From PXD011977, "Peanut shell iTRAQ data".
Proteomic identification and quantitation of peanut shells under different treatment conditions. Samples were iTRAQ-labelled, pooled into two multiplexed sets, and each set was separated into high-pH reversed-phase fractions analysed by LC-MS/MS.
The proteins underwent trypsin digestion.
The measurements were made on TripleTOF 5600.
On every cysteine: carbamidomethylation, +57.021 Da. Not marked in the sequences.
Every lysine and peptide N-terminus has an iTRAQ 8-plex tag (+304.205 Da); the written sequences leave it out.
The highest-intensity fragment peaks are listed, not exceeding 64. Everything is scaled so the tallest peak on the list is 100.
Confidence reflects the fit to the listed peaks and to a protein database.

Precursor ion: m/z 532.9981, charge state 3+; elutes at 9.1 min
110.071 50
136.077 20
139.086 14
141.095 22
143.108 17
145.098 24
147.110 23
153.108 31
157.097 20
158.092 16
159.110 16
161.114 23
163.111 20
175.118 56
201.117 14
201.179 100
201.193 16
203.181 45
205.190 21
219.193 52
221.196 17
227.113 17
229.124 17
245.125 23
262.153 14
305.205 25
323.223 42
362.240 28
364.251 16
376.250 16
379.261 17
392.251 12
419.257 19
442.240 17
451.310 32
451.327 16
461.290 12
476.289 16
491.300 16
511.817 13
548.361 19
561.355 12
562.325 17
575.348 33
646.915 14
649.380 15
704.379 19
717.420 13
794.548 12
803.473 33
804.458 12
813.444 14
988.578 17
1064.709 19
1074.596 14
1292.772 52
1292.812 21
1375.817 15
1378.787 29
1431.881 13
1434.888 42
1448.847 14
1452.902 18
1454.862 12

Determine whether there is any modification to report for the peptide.
None to report.

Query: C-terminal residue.
R (arginine).

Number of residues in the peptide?
Its length is 9 residues.

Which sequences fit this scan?
GKVEVTISR (confident)

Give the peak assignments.
158.092 = y1-NH3 | 175.118 = y1 | 245.125 = y2-NH3 | 262.153 = y2 | 362.240 = b1 | 476.289 = y4 | 511.817 = b4(2+) | 561.355 = b5(2+) | 575.348 = y5 | 794.548 = b2 | 803.473 = y7

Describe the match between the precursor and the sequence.
Theory gives m/z 533.0013; the error is then -6.0 ppm.